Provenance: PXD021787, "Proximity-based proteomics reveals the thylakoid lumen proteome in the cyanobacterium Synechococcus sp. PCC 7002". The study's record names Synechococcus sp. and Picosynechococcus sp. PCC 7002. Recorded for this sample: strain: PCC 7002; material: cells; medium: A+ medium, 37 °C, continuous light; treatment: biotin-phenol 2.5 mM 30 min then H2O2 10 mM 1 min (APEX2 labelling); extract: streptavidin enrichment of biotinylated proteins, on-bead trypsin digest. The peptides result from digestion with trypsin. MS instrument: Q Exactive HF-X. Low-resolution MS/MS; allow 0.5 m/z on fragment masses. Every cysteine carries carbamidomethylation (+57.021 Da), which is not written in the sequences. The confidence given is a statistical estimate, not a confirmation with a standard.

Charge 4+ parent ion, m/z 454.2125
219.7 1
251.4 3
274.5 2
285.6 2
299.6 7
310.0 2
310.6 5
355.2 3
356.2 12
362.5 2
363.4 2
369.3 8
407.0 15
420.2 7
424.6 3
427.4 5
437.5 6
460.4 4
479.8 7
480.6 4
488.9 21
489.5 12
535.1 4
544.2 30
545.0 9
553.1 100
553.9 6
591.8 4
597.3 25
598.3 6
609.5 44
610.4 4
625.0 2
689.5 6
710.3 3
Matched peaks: 424.6 -> y7²⁺; 488.9 -> y8²⁺ +E; 609.5 -> y10²⁺ +LQ; 407.0 -> y10³⁺; 251.4 -> b2 +HL; 625.0 -> b11²⁺; 356.2 -> b6²⁺ or y6²⁺; 544.2 -> b9-H2O²⁺ or y9-H2O²⁺; 553.1 -> y9²⁺ or b9²⁺
Match: HLEGCLQEHSGEYVR
Match confidence: 99%
PTMs: only the fixed ones | Molecular formula: C76H116N24O26S | Calculated mass: 1812.8213 Da | Mass error: -0.2 ppm | Intensity explained: 62% | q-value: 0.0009 | From protein: Carboxysome assembly protein CcmM (ccmM, O30711) | Position in protein: 627-641 | Neutral mass: 1812.821 Da